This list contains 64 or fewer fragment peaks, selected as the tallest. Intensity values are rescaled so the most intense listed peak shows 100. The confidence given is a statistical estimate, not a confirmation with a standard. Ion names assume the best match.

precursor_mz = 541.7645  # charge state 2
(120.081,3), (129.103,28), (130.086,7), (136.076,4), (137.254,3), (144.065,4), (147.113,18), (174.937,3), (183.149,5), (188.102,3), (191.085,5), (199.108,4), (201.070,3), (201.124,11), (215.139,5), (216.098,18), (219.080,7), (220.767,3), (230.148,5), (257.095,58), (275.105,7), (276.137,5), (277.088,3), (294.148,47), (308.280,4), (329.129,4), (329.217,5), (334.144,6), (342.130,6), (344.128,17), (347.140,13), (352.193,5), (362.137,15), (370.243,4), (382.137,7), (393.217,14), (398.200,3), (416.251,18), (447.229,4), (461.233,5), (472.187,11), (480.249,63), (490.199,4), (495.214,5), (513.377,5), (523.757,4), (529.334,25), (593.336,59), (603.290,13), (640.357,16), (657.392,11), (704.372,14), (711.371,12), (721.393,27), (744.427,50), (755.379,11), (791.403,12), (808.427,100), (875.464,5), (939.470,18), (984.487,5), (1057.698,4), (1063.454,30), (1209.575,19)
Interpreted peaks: y1 (147.113) | y2 (294.148) | y3 (393.217) | y4 (480.249) | y5 (593.336) | y6 (721.393) | y7 (808.427) | y8 (939.470) | b1 (144.065) | b2 (275.105) | b3 (362.137) | b4 (490.199) | b5 (603.290) | y1-H2O (129.103) | y1-NH3 (130.086) | y2-CH4SO (230.148) | y2-H2O (276.137) | y3-CH4SO (329.217) | y4-CH4SO (416.251) | y5-CH4SO (529.334) | y6-CH4SO (657.392) | y6-NH3 (704.372) | y6-H2O^2+ (352.193) | y7-CH4SO (744.427) | y7-NH3 (791.403) | y8-CH4SO (875.464) | y8-H2O^2+ (461.233) | b2-H2O (257.095) | b3-H2O (344.128) | b4-H2O (472.187) | a3 (334.144) | int(SQ-CO) (188.102) | int(MS-CO) (191.085) | int(MS-H2O) (201.070) | int(LS) (201.124) | int(SQ) (216.098) | int(MS) (219.080) | int(MSQ-H2O) (329.129) | int(MSQ) (347.140) | int(LSVM(+15.99)) (447.229)
Peptide call: (+42.01)-TMSQLSVM(+15.99)K (confidence 0.99)
Molecular formula: C44H79N11O16S2; Matched intensity: 82%; Bond coverage: 8 of 8; Taxon: Trichoplusia ni; Order not fixed by the main ion series: none

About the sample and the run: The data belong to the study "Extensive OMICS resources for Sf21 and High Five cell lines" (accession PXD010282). The study's record names Spodoptera frugiperda and Trichoplusia ni. Recorded for this sample: strain: High Five; material: cells; extract: tryptic peptides, high pH reversed-phase prefractionated; method: MaxQuant Andromeda peak list, HCD FTMS. Peptides were produced with trypsin as the protease. Fragment peaks have been charge-reduced to 1+ wherever their charge could be determined.